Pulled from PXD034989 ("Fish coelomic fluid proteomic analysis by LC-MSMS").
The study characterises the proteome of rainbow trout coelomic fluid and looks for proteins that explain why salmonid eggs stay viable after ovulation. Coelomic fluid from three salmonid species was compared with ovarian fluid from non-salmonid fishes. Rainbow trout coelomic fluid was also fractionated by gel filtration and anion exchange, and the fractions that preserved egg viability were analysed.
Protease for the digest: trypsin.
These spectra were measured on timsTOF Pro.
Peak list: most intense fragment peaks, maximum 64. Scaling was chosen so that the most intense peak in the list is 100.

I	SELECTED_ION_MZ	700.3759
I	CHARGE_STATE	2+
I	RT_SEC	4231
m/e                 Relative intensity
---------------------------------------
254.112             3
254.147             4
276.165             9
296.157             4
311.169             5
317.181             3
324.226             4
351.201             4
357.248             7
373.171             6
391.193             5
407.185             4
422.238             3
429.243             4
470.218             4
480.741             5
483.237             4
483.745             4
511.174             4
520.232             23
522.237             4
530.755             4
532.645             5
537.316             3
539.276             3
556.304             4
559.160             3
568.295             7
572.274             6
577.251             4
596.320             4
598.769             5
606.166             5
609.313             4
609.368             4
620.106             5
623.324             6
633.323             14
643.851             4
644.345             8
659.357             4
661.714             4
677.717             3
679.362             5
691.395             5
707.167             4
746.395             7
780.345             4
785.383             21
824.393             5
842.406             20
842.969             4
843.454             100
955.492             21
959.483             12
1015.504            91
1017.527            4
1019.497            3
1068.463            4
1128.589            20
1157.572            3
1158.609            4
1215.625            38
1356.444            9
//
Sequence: AISIGDPLLEDTR
Chance of being right: 99%
Chemical formula: C60H102N16O22; Monoisotopic mass: 1398.7355 Da; Mass error: +1.3 ppm; Matched intensity: 55%; From protein: Aldehyde dehydrogenase 9 family, member A1a, tandem duplicate 1 (ALDH9A1, A0A674BZB8); Location: 338-350; Neutral mass: 1398.737 Da; Order not shown by the fragments: A1-I2, G5-D6, T12-R13
What each peak is: 276.165 (y2) | 391.193 (y3) | 520.232 (y4) | 633.323 (y5) | 746.395 (y6) | 843.454 (y7) | 422.238 (y7++) | 1015.504 (y9) | 1128.589 (y10) | 1215.625 (y11) | 254.147 (b3-H2O) | 539.276 (b6-H2O) | 324.226 (PLL internal) | 373.171 (SIGD internal) | 568.295 (PLLED internal)